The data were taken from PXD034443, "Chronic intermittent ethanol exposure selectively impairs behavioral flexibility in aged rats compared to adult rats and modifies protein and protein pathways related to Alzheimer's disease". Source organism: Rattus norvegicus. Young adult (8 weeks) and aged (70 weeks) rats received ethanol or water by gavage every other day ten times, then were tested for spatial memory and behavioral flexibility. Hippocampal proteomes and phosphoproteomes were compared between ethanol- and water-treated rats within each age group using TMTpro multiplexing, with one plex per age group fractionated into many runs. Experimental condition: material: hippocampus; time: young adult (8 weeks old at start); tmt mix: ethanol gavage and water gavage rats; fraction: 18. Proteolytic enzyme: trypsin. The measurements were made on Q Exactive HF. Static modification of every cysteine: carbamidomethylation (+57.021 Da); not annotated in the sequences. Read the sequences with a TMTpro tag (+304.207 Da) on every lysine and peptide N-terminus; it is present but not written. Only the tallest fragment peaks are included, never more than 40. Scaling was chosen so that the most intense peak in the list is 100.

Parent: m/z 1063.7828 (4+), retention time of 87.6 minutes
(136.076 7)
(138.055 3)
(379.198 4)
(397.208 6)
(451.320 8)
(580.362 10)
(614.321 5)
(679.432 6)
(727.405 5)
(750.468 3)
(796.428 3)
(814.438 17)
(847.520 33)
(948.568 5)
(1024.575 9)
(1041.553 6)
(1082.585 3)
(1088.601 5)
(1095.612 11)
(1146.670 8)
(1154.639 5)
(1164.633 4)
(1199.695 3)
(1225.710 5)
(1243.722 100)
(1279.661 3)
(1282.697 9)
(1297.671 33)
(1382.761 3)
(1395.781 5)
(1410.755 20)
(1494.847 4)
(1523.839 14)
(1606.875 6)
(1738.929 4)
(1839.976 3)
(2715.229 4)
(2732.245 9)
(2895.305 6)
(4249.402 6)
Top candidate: GHDLSPLASDILTNTSGSMDEGDDYLPPTTPAVEK (99%)
Theoretical neutral mass: 4251.1026 Da | Explained intensity: 83% | Bonds covered: 18 of 34 | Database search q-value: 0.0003 | Protein's organism: Rattus norvegicus
Marked peaks: y1 = 451.320 | y2 = 580.362 | y3 = 679.432 | y4 = 750.468 | y5 = 847.520 | y6 = 948.568 | y8 = 1146.670 | y9 = 1243.722 | b3 = 614.321 | b4 = 727.405 | b5 = 814.438 | b7 = 1024.575 | b8 = 1095.612 | b10 = 1297.671 | b11 = 1410.755 | b12 = 1523.839 | b14 = 1738.929 | b15 = 1839.976 | y9-H2O = 1225.710 | b5-H2O = 796.428 | b9-H2O = 1164.633 | b10-H2O = 1279.661 | b13-H2O = 1606.875 | b24-H2O = 2715.229 | a11 = 1382.761 | int. PPTT = 397.208 | Y immonium = 136.076